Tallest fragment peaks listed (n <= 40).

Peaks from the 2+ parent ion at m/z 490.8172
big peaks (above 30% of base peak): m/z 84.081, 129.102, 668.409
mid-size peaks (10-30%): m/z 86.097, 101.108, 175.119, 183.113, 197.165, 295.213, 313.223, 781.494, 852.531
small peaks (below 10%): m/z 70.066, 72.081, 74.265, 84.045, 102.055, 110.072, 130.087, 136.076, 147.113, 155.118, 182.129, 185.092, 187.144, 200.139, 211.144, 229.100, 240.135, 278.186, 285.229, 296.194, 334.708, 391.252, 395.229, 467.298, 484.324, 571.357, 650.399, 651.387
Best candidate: KALPSPIVR
Certainty: high, 99%
PTMs: none
Molecular formula: C45H81N13O11
Calculated mass: 979.6179 Da
Mass error: +2.0 ppm
Bonds covered: 6 of 8
Observed mass: 979.620 Da
Termini: one end was not made by the enzyme
Order not shown by the fragments: P6-V8
Peak labels:
| m/z | ion |
|---|---|
| 175.119 | y_1+ |
| 484.324 | y_4+ |
| 571.357 | y_5+ |
| 668.409 | y_6+ |
| 334.708 | y_6++ |
| 781.494 | y_7+ |
| 391.252 | y_7++ |
| 852.531 | y_8+ |
| 200.139 | b_2+ |
| 313.223 | b_3+ |
| 467.298 | y_4-NH3+ |
| 650.399 | y_6-H2O+ |
| 651.387 | y_6-NH3+ |
| 182.129 | b_2-H2O+ |
| 183.113 | b_2-NH3+ |
| 295.213 | b_3-H2O+ |
| 296.194 | b_3-NH3+ |
| 101.108 | a_1+ |
| 285.229 | a_3+ |
| 185.092 | int(PS) |
| 211.144 | int(LP) |
| 395.229 | int(LPSP) |
| 70.066 | imm P |
| 72.081 | imm V |
| 84.081 | imm K-NH3 |
| 86.097 | imm L/I |

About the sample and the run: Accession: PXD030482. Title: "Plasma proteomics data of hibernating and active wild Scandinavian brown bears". The biological source of the sample is Ursus arctos arctos. Recorded for this sample: material: blood plasma (EDTA); extract: 50K MWCO filter permeate. Protease for the digest: trypsin. The peptide ions were fragmented by HCD; the mass spectrometer was Q Exactive HF.